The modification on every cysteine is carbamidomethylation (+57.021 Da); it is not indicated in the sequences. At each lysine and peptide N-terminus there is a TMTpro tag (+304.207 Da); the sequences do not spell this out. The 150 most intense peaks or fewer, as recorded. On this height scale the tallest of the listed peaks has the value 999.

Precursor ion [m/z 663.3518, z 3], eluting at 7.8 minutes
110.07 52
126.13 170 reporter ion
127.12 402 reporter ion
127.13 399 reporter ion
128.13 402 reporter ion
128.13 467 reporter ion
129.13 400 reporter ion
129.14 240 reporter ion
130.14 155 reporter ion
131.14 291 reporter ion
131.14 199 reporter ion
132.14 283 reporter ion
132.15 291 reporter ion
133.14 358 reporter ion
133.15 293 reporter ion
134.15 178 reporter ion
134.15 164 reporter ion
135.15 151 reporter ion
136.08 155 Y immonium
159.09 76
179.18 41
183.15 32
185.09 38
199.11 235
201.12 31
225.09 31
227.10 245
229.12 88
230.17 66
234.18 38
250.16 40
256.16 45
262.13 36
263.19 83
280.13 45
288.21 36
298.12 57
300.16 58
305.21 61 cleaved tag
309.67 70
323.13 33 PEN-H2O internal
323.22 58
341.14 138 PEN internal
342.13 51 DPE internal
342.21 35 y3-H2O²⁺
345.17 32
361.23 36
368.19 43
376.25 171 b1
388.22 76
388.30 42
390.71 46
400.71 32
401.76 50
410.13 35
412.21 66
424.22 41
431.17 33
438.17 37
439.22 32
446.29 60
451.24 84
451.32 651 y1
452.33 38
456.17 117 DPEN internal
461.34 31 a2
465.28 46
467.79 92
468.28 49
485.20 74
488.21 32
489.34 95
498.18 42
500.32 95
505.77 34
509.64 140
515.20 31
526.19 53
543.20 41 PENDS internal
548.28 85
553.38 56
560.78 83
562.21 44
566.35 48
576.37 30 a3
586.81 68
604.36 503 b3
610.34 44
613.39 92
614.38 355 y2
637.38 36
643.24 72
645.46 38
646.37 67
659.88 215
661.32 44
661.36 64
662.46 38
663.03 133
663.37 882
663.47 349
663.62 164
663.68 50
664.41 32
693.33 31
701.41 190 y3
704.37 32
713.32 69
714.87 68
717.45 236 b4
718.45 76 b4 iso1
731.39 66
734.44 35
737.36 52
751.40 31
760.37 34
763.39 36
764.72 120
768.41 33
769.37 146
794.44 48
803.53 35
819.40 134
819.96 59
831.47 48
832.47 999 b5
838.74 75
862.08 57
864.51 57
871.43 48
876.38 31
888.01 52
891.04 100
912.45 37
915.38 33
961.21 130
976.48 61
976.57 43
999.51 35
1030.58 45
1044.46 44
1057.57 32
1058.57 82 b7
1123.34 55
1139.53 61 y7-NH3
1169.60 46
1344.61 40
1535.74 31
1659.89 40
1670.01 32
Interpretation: ALDLDPENDSYK
Certainty: very strong, 99%
Could also be: none in contention
Modifications: only the fixed ones
Chemical formula: C75[13C]14H140N16[15N]4O30
Theoretical neutral mass: 1987.0395 Da
Precursor mass error: -3.0 ppm
Intensity explained: 53%
Measured neutral mass: 1987.034 Da
Residues whose order the peaks leave open: L2-D3, P6-E7, N8-D9

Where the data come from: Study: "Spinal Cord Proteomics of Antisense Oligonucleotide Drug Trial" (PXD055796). The sample was obtained from Homo sapiens. Sample conditions: run type: fraction series; material: spinal cord tissue; extract: high-pH reversed-phase peptide fraction; fraction: 57. Digestion: trypsin. Instrument: Orbitrap Astral; fragmentation: HCD.